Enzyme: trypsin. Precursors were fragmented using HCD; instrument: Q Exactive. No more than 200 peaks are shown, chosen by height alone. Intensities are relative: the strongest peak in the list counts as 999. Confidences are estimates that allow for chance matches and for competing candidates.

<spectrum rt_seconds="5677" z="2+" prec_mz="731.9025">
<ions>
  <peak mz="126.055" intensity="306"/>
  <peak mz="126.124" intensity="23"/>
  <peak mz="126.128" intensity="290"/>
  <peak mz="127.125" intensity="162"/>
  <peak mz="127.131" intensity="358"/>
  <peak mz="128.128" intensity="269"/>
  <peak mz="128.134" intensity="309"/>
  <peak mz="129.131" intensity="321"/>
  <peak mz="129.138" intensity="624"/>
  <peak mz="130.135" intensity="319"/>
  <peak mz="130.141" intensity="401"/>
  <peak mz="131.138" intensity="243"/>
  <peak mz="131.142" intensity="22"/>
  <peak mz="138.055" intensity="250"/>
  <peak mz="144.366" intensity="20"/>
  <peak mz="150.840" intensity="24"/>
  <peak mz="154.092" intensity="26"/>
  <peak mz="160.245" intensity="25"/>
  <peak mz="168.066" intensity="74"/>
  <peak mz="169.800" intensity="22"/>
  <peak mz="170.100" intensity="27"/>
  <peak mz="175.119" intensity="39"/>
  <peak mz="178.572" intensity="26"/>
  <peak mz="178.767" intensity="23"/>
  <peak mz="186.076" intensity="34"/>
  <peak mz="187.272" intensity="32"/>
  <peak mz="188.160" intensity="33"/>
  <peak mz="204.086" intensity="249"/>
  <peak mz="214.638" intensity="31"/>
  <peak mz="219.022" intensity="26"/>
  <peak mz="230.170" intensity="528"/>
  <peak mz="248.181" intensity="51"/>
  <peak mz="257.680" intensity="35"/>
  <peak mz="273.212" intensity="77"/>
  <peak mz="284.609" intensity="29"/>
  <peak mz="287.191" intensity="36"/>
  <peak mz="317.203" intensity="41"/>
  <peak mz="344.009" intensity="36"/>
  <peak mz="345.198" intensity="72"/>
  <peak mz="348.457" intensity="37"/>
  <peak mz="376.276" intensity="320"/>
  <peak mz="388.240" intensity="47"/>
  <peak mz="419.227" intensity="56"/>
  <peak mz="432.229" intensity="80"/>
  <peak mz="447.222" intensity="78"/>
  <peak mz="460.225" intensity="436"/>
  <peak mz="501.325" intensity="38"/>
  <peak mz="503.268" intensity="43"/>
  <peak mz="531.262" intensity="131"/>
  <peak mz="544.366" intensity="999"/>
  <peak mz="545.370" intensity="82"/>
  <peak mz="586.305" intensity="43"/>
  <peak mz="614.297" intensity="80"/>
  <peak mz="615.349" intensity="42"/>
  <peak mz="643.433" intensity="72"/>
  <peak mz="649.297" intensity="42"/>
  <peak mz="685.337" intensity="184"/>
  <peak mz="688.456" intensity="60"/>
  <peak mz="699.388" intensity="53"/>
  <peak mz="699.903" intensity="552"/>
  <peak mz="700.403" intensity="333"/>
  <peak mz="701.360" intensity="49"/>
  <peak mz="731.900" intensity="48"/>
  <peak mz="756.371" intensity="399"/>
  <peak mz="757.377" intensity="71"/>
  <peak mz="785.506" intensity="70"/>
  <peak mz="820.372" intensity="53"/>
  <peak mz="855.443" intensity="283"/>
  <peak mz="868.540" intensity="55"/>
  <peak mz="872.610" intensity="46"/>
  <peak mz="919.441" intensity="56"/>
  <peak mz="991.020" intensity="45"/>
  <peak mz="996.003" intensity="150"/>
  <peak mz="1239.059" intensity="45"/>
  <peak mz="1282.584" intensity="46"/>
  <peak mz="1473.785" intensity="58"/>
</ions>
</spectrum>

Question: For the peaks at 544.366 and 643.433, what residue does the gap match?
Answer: A difference of 99.067 is observed; it matches valine (V), residue mass 99.068.

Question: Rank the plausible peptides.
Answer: (+229.16)-DDAM(+15.99)AAVPAK(+229.16) (0.99)

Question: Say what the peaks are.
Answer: 544.366 y3; 129.138 tag reporter; 699.903 prec-CH4SO^2; 230.170 cleaved tag; 460.225 b2; 130.141 tag reporter; 756.371 b6-CH4SO; 127.131 tag reporter; 700.403 prec-CH4SO^2 M+1; 129.131 tag reporter; 376.276 y1; 130.135 tag reporter; 128.134 tag reporter; 126.128 tag reporter; 855.443 b7-CH4SO; 128.128 tag reporter; 131.138 tag reporter; 685.337 b5-CH4SO; 127.125 tag reporter; 531.262 b3; 545.370 y3 M+1; 432.229 a2; 614.297 b4-CH4SO; 643.433 y4; 345.198 b1; 757.377 b6-CH4SO M+1; 785.506 y6; 919.441 b7; 868.540 y7-CH4SO; 820.372 b6; 731.900 prec^2; 503.268 a3; 317.203 a1; 126.124 tag reporter; 131.142 tag reporter

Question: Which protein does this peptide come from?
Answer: Protein diaphanous homolog 1 (DIAPH1, O60610), residues 1240 to 1249.

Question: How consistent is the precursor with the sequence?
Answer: We calculate m/z 731.9024, so the error is +0.1 ppm.